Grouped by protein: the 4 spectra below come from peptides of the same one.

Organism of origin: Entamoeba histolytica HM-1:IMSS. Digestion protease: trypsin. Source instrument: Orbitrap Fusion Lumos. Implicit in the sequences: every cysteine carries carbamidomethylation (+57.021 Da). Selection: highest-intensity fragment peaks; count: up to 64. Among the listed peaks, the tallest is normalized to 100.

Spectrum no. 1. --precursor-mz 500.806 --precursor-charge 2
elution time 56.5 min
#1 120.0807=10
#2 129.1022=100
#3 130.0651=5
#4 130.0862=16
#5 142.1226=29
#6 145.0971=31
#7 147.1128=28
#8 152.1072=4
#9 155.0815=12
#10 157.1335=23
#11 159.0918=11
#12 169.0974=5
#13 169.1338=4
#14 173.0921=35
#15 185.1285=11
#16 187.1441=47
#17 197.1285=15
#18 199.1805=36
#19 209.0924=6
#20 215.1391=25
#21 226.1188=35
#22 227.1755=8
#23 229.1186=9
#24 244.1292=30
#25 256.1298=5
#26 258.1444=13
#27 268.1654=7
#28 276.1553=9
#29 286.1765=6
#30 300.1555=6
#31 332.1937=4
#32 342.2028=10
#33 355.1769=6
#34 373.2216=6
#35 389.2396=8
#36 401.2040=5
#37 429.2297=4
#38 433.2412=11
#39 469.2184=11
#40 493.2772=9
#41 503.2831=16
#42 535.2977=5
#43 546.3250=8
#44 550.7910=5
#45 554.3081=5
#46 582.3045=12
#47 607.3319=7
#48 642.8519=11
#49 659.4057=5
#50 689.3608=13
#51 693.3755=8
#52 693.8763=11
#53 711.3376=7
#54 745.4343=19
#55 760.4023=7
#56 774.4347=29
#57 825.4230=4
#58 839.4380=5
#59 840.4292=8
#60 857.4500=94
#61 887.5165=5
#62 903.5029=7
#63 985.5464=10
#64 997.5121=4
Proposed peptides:
1. LIDIITQGK: 98%
Fragment matches: 129.1022: y(1)-H2O, 130.0862: y(1)-NH3, 147.1128: y(1), 199.1805: a(2), 227.1755: b(2), 332.1937: y(3), 342.2028: b(3), 433.2412: y(4), 546.3250: y(5), 659.4057: y(6), 774.4347: y(7), 887.5165: y(8)
Probably mixed in: ITALDKPAWNLEK (3+, m/z 500.28): 215.1391: b(2), 276.1553: y(2), 286.1765: b(3), 389.2396: y(3), 503.2831: y(4), 689.3608: y(5), 760.4023: y(6), 857.4500: y(7), 985.5464: y(8)

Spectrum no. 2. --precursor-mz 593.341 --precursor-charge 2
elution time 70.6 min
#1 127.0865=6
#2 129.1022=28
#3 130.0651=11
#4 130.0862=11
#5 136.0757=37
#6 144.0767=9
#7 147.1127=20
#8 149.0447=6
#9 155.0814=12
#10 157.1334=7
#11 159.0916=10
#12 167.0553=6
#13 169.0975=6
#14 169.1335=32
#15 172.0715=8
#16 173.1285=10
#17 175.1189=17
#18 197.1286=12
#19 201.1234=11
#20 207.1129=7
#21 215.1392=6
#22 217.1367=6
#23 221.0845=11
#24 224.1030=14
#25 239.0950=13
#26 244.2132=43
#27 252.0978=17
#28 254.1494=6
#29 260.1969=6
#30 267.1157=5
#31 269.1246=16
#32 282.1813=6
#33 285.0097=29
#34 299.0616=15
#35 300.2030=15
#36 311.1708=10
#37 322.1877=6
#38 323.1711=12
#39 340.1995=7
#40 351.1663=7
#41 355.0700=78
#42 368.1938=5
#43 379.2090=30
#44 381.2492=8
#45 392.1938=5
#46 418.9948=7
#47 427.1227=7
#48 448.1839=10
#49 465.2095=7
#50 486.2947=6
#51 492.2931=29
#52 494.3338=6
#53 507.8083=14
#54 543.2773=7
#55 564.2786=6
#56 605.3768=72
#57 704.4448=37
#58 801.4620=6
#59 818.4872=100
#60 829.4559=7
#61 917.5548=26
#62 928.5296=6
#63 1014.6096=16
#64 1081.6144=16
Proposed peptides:
1. NGPVNVLIGFR: 99%
Fragment matches: 127.0865: int GP-CO, 144.0767: a(2), 155.0814: int GP, 169.1335: int PV-CO, 172.0715: b(2), 175.1189: y(1), 197.1286: int PV, 252.0978: b(3)-NH3, 254.1494: int GPV, 269.1246: b(3), 311.1708: int PVN, 322.1877: y(2), 340.1995: a(4), 351.1663: b(4)-NH3, 368.1938: b(4), 379.2090: y(3), 465.2095: b(5)-NH3, 492.2931: y(4), 507.8083: y(9) 2+, 564.2786: b(6)-NH3, 605.3768: y(5), 704.4448: y(6), 801.4620: y(7)-NH3, 818.4872: y(7), 917.5548: y(8), 1014.6096: y(9)

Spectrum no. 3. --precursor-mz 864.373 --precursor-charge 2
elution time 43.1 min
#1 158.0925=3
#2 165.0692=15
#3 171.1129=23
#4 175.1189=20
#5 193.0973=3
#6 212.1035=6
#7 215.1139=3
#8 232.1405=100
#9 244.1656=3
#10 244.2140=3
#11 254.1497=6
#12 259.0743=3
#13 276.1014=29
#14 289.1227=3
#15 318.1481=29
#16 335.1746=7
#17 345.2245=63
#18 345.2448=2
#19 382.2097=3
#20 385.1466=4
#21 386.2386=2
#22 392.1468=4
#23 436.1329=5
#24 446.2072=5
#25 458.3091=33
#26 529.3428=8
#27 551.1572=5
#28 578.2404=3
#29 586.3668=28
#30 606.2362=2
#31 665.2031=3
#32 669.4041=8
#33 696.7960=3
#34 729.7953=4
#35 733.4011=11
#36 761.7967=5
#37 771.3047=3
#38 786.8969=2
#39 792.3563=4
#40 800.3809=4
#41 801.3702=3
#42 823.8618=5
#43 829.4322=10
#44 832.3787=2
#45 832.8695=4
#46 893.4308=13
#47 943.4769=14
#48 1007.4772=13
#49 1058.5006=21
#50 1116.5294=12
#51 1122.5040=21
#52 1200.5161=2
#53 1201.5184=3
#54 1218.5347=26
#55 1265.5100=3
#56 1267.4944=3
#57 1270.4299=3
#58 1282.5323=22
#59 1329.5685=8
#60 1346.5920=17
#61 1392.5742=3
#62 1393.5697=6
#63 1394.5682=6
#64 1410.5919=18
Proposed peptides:
1. GIM(+15.99)QCDNCM(+15.99)GAIIGR: 99%
Fragment matches: 158.0925: y(1)-NH3, 171.1129: b(2), 175.1189: y(1), 215.1139: y(2)-NH3, 232.1405: y(2), 254.1497: b(3)-CH4SO, 276.1014: int M(+15.99)Q, 318.1481: b(3), 345.2245: y(3), 382.2097: b(4)-CH4SO, 436.1329: int M(+15.99)QC, 446.2072: b(4), 458.3091: y(4), 529.3428: y(5), 551.1572: int M(+15.99)QCD, 578.2404: a(5), 586.3668: y(6), 606.2362: b(5), 669.4041: y(7)-CH4SO, 696.7960: y(12)-H2O 2+, 733.4011: y(7), 771.3047: b(7)-CH4SO, 829.4322: y(8)-CH4SO, 893.4308: y(8), 943.4769: y(9)-CH4SO, 1007.4772: y(9), 1058.5006: y(10)-CH4SO, 1122.5040: y(10), 1218.5347: y(11)-CH4SO, 1265.5100: y(11)-NH3, 1270.4299: b(11), 1282.5323: y(11), 1346.5920: y(12)-CH4SO, 1392.5742: y(12)-H2O, 1393.5697: y(12)-NH3, 1394.5682: y(12)-NH3 isotope, 1410.5919: y(12)

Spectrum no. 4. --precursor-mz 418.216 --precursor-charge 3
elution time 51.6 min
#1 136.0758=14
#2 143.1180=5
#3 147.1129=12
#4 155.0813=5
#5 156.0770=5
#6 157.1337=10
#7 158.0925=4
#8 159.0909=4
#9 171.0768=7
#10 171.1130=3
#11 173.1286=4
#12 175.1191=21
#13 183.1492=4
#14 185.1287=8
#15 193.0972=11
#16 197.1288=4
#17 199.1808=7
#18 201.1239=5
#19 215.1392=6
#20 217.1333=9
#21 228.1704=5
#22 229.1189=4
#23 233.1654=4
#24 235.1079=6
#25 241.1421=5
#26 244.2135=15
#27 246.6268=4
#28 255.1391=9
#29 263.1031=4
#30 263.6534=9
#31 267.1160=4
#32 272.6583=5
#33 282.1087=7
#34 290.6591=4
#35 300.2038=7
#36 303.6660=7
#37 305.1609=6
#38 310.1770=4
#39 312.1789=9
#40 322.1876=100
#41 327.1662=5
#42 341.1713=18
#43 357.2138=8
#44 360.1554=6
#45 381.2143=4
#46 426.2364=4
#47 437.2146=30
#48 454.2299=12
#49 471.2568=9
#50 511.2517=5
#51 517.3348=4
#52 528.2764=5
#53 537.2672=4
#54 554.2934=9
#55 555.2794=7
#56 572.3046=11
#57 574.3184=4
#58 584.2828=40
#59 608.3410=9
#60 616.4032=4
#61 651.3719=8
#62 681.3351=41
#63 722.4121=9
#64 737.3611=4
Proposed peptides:
1. KVENTPFDFR: 99%
Fragment matches: 158.0925: y(1)-NH3, 175.1191: y(1), 201.1239: int VE-CO, 228.1704: b(2), 229.1189: int VE, 235.1079: int FD-CO, 263.1031: int FD, 305.1609: y(2)-NH3, 322.1876: y(2), 341.1713: y(5) 2+, 357.2138: b(3), 360.1554: int PFD, 437.2146: y(3), 454.2299: b(4)-NH3, 471.2568: b(4), 554.2934: b(5)-H2O, 555.2794: b(5)-NH3, 572.3046: b(5), 584.2828: y(4), 681.3351: y(5)

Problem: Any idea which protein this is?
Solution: Aldose 1-epimerase (EHI_094090, A0A8U0WNW4).

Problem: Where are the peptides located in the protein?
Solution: LIDIITQGK (40-48), NGPVNVLIGFR (49-59), GIMQCDNCMGAIIGR (63-77), KVENTPFDFR (213-222).

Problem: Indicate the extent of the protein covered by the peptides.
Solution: Sequence coverage is 13% (45 of 341 residues).